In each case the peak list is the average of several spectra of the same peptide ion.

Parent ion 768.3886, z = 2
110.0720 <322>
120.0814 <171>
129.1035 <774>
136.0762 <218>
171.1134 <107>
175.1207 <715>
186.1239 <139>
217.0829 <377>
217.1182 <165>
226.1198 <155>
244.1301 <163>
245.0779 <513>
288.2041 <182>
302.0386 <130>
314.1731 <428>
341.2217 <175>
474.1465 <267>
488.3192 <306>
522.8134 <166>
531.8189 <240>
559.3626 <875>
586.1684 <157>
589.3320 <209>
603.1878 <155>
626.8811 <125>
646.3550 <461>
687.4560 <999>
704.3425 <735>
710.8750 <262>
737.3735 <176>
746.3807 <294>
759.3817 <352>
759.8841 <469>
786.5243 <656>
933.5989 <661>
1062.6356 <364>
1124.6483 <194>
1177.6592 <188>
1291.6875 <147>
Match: DENDEFVKATVIR
How sure: firm
Alternative assignments: none
Mods: none | Calculated monoisotopic mass: 1534.7627 Da | Protein: 2,3-bisphosphoglycerate-independent phosphoglycerate mutase (gpmI, P37689) | Residues: 230-242
Matched peaks: 120.0814 [imm F], 175.1207 [y1], 217.0829 [a2], 245.0779 [b2], 288.2041 [y2], 474.1465 [b4], 488.3192 [y4], 522.8134 [y9-H2O^2], 531.8189 [y9^2], 559.3626 [y5], 586.1684 [b5-NH3], 589.3320 [y10^2], 603.1878 [b5], 646.3550 [y11^2], 687.4560 [y6], 710.8750 [y12^2], 759.3817 [precursor-H2O^2], 759.8841 [precursor-NH3^2], 786.5243 [y7], 933.5989 [y8], 1062.6356 [y9], 1177.6592 [y10], 1291.6875 [y11]

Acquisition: The biological source of the sample is Escherichia coli. For these spectra the fragmentation method was HCD.